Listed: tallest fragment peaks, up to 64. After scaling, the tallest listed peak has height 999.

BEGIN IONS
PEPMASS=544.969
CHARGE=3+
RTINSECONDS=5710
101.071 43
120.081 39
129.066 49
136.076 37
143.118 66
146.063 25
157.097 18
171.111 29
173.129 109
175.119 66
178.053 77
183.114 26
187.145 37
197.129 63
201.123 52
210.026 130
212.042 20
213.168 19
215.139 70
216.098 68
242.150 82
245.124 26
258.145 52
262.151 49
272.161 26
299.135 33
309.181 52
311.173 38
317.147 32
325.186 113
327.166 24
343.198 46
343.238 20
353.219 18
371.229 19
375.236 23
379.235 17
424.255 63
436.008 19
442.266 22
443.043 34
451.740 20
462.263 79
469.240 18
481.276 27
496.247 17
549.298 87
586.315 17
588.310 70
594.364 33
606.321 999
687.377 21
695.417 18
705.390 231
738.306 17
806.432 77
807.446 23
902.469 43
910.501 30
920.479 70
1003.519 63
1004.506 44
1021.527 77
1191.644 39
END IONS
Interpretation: GALTVGITNTVGSSISR (high, 99%)
PTMs: none
Calculated monoisotopic mass: 1631.8842 Da
Explained intensity: 83%
Backbone bonds with an ion: 14 of 16
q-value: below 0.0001
Protein: Glutamine--fructose-6-phosphate aminotransferase [isomerizing] 1 (GFPT1, Q06210)
Taxon: Homo sapiens
Observed mass: 1631.885 Da
Order not fixed by the main ion series: G1-A2, G6-I7
Marked peaks: 175.119 is y1+, 262.151 is y2+, 375.236 is y3+, 462.263 is y4+, 549.298 is y5+, 606.321 is y6+, 705.390 is y7+, 806.432 is y8+, 920.479 is y9+, 1021.527 is y10+, 1191.644 is y12+, 129.066 is b2+, 242.150 is b3+, 343.198 is b4+, 442.266 is b5+, 245.124 is y2-NH3+, 588.310 is y6-H2O+, 687.377 is y7-H2O+, 902.469 is y9-H2O+, 451.740 is y9-H2O++, 1003.519 is y10-H2O+, 1004.506 is y10-NH3+, 325.186 is b4-H2O+, 424.255 is b5-H2O+, 481.276 is b6-H2O+, 594.364 is b7-H2O+, 695.417 is b8-H2O+, 910.501 is b10-H2O+, 101.071 is a2+, 143.118 is internal-GI-CO, 157.097 is internal-VG, 171.111 is internal-GI, 173.129 is internal-TV-CO, 183.114 is internal-TV-H2O, 187.145 is internal-LT-CO, 197.129 is internal-LT-H2O, 201.123 is internal-TV, 215.139 is internal-LT, 216.098 is internal-TN, 258.145 is internal-TVG, 272.161 is internal-GIT, 299.135 is internal-TNT-H2O, 317.147 is internal-TNT, 371.229 is internal-LTVG

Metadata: The sample derives from Homo sapiens. Recorded for this sample: strain: Huh7.5; material: hepatoma cells; treatment: transfected with eYFP-ATZ; extract: GFP-Trap pull-down of eYFP-ATZ. Proteolysis was carried out with trypsin. Dissociation method: HCD.